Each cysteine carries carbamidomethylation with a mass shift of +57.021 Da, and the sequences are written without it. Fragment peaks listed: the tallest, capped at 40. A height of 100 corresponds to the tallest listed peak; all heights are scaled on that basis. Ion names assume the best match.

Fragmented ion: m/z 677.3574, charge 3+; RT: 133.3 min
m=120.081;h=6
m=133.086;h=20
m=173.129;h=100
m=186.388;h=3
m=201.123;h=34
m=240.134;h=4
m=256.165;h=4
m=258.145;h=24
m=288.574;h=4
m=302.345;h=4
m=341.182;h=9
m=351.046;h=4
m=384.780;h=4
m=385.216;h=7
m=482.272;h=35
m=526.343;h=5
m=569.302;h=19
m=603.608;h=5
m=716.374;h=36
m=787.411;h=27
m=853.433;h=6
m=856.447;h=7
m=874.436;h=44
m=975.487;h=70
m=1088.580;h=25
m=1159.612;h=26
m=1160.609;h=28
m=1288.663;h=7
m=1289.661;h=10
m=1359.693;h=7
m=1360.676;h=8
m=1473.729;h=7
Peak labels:
  120.08 immonium F
  173.13 a2
  201.12 b2
  240.13 internal TGV-H2O
  256.17 internal GVV
  258.15 internal TGV
  341.18 b4-H2O
  385.22 y3
  482.27 y4
  569.30 y5
  716.37 y6
  787.41 y7
  853.43 b9-H2O
  874.44 y8
  975.49 y9
  1088.58 y10
  1159.61 y11
  1160.61 y11 iso1
  1288.66 y12
  1289.66 y12 iso1
  1359.69 y13
  1473.73 y14
Putative IDs: {"SLTGVVNAQ(deam)ALTSAFSPHTK": "75%", "SLTGVVN(deam)AQALTSAFSPHTK": "20%"}
Neutral mass: 2029.050 Da

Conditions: The sample was sourced from Homo sapiens. Recorded for this sample: run type: fraction series; strain: HEK293; material: cells; dose: 250 µg peptide; fraction: 06. Cleaved with trypsin. Ion dissociation was performed by HCD.